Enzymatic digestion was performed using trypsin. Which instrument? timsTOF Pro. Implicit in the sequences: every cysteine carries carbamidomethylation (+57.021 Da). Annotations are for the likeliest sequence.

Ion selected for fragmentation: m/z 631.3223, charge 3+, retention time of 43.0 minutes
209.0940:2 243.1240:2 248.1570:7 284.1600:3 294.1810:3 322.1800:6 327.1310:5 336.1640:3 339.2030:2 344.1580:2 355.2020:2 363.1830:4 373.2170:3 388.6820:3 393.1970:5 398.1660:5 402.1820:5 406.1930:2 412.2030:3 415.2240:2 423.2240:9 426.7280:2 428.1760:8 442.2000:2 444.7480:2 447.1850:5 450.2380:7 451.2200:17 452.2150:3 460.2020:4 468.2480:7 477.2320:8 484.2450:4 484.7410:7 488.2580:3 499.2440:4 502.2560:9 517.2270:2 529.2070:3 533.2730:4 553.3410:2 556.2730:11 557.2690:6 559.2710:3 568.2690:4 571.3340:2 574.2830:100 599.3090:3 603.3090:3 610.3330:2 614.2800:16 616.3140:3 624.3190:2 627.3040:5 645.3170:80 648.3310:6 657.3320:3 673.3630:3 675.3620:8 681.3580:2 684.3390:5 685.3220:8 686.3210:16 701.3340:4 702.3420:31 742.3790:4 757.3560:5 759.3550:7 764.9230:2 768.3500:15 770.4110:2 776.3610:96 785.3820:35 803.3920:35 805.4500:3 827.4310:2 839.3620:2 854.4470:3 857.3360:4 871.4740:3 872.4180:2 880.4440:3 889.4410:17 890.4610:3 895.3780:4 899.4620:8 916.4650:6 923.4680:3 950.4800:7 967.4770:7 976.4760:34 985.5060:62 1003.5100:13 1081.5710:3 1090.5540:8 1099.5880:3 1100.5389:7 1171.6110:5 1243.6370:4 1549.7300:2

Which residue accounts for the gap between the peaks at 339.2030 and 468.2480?
Gap: 129.0450 | Match: glutamate (E) | Residue mass: 129.0426

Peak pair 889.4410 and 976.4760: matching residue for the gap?
The step is 87.0350; serine (S) has residue mass 87.0320 and matches it.

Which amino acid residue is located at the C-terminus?
K (lysine).

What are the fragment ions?
y2 +TK: 248.1570
y3 +D: 363.1830
y4 +N: 477.2320
y5 +P: 574.2830
y6 +A: 645.3170
y7 +M: 776.3610
y7++: 388.6820
y8 +I: 889.4410
y9 +S: 976.4760
b3 +QPL: 339.2030
b4 +E: 468.2480
b6 +YA: 702.3420
b7 +T: 803.3920
b8 +I: 916.4650
b9 +S: 1003.5100
y4-NH3: 460.2020
y5-H2O: 556.2730
y6-H2O: 627.3040
y8-NH3: 872.4180
y12-H2O: 1243.6370
b2-NH3: 209.0940
b3-NH3: 322.1800
b4-H2O: 450.2380
b4-NH3: 451.2200
b5-NH3: 614.2800
b6-H2O: 684.3390
b6-NH3: 685.3220
b7-H2O: 785.3820
b8-NH3: 899.4620
b9-H2O: 985.5060
b10-NH3: 1099.5880
internal PND: 327.1310
internal APND: 398.1660
internal PNDT: 428.1760

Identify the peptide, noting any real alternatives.
* QPLEYATISIMAPNDTK, probability 99%

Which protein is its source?
TonB-dependent receptor (BKM63_23200, A0A1J7CJE6), residues 44 to 60; it is shared, with other genes numbering 1.

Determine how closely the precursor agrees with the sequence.
Compared with the calculated m/z (631.3205), the error amounts to +2.8 ppm.